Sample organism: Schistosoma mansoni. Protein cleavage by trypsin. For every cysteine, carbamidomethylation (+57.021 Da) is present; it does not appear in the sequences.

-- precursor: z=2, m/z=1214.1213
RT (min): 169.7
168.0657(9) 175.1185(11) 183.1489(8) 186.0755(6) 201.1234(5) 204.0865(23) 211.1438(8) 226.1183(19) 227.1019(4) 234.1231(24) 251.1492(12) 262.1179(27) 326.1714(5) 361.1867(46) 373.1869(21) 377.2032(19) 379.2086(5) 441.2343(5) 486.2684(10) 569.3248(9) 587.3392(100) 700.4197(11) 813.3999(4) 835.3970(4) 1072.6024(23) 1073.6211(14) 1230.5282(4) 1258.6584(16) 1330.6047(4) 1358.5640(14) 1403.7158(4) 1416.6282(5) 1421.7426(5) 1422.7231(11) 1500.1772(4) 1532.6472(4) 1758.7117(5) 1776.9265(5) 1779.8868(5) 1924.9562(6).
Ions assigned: int. LP-CO 183.15, int. LS 201.12, int. LP 211.14, int. PQ 226.12, int. EP 227.10, a2 234.12, b2 262.12, b3 361.19, int. PQF 373.19, y3 377.20, int. PLTE 441.23, int. PQFL 486.27, y5-H2O 569.32, y5 587.34, y6 700.42, y9 1072.60, y11 1258.66, y12-H2O 1403.72, y12 1421.74
Top hit: NFVLSSSATVYGEPQFLPLTEK
Match probability: 90%
Lower-ranked matches: none in contention
Chemical formula: C112H171N25O35
Precursor error: -3.7 ppm
Explained intensity: 70%
Cleavages seen: 8 of 21
Organism: Schistosoma mansoni
Measured neutral mass: 2426.228 Da
Order not fixed by the main ion series: N1-F2, L4-V10, G12-E13, P14-F16, P18-L19, T20-K22